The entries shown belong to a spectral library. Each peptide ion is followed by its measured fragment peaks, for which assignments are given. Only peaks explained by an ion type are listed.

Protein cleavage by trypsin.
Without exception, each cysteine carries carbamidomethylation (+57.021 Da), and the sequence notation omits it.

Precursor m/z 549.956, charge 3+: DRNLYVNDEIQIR
86.094 67 immonium L/I
102.057 21 immonium E
158.091 23 y1-NH3+
175.115 38 y1+
245.076 22 int. DE
255.103 25 b2-NH3+
272.134 47 b2+
288.198 25 y2+
358.193 31 a3+
369.154 33 b3-NH3+
386.175 41 b3+
416.259 54 y3+
471.270 100 a4+
499.268 92 b4+
529.336 25 y4+
544.281 16 precursor-NH3+++
634.332 60 a5+
658.383 33 y5+
662.330 46 b5+
743.369 9 b6-H2O+
761.402 41 b6+
773.422 13 y6+
858.412 8 b7-NH3+
875.458 8 b7+
887.459 46 y7+
969.505 8 y8-NH3+
973.449 12 b8-NH3+
990.492 8 b8+
1102.514 12 b9-NH3+
1119.536 16 b9+
ID confidence: 99%

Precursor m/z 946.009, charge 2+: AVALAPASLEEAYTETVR
256.165 86 int. ALA
375.243 26 y3+
768.403 26 y6+
839.418 62 y7+
968.477 46 y8+
1097.529 28 y9+
1210.608 28 y10+
1297.652 46 y11+
1368.686 28 y12+
1465.738 100 y13+
ID confidence: 99%

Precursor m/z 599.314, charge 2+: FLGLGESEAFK
86.098 47 immonium L/I
120.086 33 a1+
233.165 80 a2+
261.159 67 b2+
294.179 28 y2+
318.194 22 b3+
365.220 27 y3+
581.306 48 y5+
767.370 80 y7+
862.439 15 y8-H2O+
880.449 33 y8+
886.412 13 b9-H2O+
937.456 100 y9+
ID confidence: 99%